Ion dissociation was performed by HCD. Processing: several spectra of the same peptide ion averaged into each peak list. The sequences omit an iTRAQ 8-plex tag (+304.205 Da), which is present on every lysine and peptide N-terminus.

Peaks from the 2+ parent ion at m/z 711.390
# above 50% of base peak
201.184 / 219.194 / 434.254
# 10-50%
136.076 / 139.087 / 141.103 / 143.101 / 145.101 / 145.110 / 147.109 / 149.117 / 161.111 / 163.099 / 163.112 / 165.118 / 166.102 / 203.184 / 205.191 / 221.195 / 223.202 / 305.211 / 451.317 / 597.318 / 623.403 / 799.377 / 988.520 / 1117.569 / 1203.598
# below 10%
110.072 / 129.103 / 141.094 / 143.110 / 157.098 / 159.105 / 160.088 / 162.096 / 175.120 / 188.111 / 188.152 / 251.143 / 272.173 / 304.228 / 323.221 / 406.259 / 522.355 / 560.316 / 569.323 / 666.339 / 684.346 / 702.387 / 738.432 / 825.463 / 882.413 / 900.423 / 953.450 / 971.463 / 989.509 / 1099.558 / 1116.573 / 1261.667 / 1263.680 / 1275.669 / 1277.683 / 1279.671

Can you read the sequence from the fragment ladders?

The precursor's neutral mass is 1420.765 Da, given m/z 711.390 and charge 2+.

The y-ion series, read from the C-terminus, with a start of 19.018 (water plus a proton):
y1 451.317: +432.299 = K(+304.21)
y2 522.355: +71.038 = A
y3 623.403: +101.048 = T
y4 738.432: +115.029 = D
y5 825.463: +87.031 = S
y6 988.520: +163.057 = Y
The whole peptide (MH+) lies 433.25 above the last y ion, matching E with the terminal +304.21

The b ladder begins at 1.007 (a proton) and is read from the N-terminus:
b1 434.254: +433.247 = E with the terminal +304.21
b2 597.318: +163.064 = Y
b3 684.346: +87.028 = S
b4 799.377: +115.031 = D
b5 900.423: +101.046 = T
b6 971.463: +71.040 = A
Delta mass, final b ion to full peptide (MH+ minus water): 432.30 = K(+304.21)

The match is EYSDTAK (calculated mass 1420.766 Da).

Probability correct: 99%
Marked peaks: immonium Y 136.076, tag ion 305.211, a1+ 406.259, b1+ 434.254, y1+ 451.317, y2+ 522.355, a2+ 569.323, b2+ 597.318, y3+ 623.403, b3-H2O+ 666.339, b3+ 684.346, precursor-H2O++ 702.387, y4+ 738.432, b4+ 799.377, y5+ 825.463, b5-H2O+ 882.413, b5+ 900.423, b6-H2O+ 953.450, b6+ 971.463, y6+ 988.520, y6+ M+1 989.509